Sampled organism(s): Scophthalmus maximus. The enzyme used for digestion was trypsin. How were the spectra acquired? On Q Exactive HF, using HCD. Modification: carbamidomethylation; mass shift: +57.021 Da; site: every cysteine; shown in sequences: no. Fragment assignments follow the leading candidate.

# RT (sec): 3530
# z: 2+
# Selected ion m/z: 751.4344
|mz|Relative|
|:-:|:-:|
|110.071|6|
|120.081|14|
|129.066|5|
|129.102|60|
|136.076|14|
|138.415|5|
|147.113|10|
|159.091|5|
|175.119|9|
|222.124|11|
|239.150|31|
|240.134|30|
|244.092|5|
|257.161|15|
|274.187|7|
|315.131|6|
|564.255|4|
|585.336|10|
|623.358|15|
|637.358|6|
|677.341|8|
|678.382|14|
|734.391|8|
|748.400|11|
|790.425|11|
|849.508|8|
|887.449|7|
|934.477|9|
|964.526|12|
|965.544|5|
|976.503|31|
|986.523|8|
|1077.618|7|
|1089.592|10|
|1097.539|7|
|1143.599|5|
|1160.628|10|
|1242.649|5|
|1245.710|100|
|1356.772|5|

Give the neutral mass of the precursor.
1500.854 Da, from (m/z − 1.00728) × 2.

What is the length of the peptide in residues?
It contains 13 residues.

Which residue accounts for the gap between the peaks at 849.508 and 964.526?
Peak-to-peak difference 115.018; matches aspartate (D), residue mass 115.027.

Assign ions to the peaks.
129.102 [y1-18] | 136.076 [immonium Y] | 147.113 [y1] | 239.150 [b2-18] | 240.134 [b2-17] | 257.161 [b2] | 623.358 [y11^2] | 637.358 [y5] | 678.382 [b12^2] | 849.508 [y7] | 964.526 [y8] | 1077.618 [y9] | 1143.599 [b10] | 1245.710 [y11]

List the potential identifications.
* KQPALDVLYDVIK (99%)

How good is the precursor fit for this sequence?
Calculated m/z: 751.4349; error: -0.6 ppm.

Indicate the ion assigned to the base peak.
mz=1245.710; ion=y11; description=the last 11 residues (PALDVLYDVIK), charge 1+

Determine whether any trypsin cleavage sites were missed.
1; cleavage was missed after K1.

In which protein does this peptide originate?
Eukaryotic translation initiation factor 3 subunit A (eif3s10, A0A8D3AQJ0), residues 24 to 36; it is shared, with other genes numbering 1.